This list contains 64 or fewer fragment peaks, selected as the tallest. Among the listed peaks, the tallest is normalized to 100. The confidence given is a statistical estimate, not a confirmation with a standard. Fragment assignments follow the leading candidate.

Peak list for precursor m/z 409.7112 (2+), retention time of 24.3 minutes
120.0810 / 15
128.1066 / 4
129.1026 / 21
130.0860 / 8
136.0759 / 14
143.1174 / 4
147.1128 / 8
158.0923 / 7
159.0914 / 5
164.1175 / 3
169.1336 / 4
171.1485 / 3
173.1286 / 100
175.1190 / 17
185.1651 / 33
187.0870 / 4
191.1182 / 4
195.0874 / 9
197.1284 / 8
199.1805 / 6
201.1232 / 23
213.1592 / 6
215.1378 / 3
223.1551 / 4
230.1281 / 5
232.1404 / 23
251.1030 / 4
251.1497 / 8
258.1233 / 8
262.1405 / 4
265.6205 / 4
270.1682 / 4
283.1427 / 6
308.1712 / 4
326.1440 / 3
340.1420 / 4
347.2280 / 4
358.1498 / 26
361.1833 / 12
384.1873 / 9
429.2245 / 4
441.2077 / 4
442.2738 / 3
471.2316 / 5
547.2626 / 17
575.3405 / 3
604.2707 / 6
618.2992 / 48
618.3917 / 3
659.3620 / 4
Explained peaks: 158.09 y1-NH3, 159.09 Imm-W, 173.13 a2, 175.12 y1, 201.12 b2, 230.13 int AW-CO, 232.14 y2, 258.12 int AW, 265.62 y4-NH3 2+, 361.18 y3, 547.26 y4, 618.30 y5
Top candidate: SLAWEGR [very high, 98%]
Mods: none | Theoretical neutral mass: 817.4083 Da | Error: -0.5 ppm | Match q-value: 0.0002

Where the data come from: organism=Mus musculus. Digestion enzyme: trypsin. The measurements used Q Exactive HF as the mass spectrometer and HCD for fragmentation.